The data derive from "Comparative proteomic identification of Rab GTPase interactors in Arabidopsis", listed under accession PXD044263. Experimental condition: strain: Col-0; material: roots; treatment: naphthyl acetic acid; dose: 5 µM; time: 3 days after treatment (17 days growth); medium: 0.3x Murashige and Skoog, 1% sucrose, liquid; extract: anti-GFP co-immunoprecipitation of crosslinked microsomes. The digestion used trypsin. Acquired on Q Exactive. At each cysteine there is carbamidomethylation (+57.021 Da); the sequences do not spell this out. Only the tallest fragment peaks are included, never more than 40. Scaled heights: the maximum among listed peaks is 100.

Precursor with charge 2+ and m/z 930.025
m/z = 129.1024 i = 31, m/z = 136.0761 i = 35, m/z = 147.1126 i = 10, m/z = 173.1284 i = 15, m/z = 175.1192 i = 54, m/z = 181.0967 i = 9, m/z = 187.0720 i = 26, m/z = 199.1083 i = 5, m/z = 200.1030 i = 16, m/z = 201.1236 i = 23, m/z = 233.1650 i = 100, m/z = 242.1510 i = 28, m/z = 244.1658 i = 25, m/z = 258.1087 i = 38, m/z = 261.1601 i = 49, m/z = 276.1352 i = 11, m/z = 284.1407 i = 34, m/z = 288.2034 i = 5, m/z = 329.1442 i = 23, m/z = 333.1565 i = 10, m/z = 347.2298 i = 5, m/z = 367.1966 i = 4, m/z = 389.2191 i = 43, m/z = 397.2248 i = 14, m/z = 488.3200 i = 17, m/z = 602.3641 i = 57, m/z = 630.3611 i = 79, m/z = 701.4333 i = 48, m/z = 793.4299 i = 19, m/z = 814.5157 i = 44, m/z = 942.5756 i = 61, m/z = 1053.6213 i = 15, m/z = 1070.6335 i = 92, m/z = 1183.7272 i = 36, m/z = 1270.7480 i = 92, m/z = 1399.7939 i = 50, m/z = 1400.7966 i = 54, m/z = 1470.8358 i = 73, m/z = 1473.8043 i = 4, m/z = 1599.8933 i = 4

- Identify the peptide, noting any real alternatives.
  FLQAESLQQLVNSLIR
Conf.: 99%

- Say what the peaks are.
  173.1284 = int(SL-CO) | 175.1192 = y1 | 200.1030 = int(QA) | 201.1236 = int(SL) | 233.1650 = a2 | 242.1510 = int(LQ) | 261.1601 = b2 | 288.2034 = y2 | 329.1442 = int(QAE) | 389.2191 = b3 | 488.3200 = y4 | 602.3641 = y5 | 701.4333 = y6 | 814.5157 = y7 | 942.5756 = y8 | 1070.6335 = y9 | 1183.7272 = y10 | 1270.7480 = y11 | 1399.7939 = y12 | 1400.7966 = y12 13C | 1470.8358 = y13

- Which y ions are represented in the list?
  y1, y2, y4, y5, y6, y7, y8, y9, y10, y11, y12 and y13.

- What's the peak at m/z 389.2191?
  m/z 389.2191 corresponds to b3, i.e. the first 3 residues (FLQ), charge 1+.

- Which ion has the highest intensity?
  Ion: a2. m/z: 233.1650. Corresponds to the first 2 residues (FL), charge 1+, minus CO.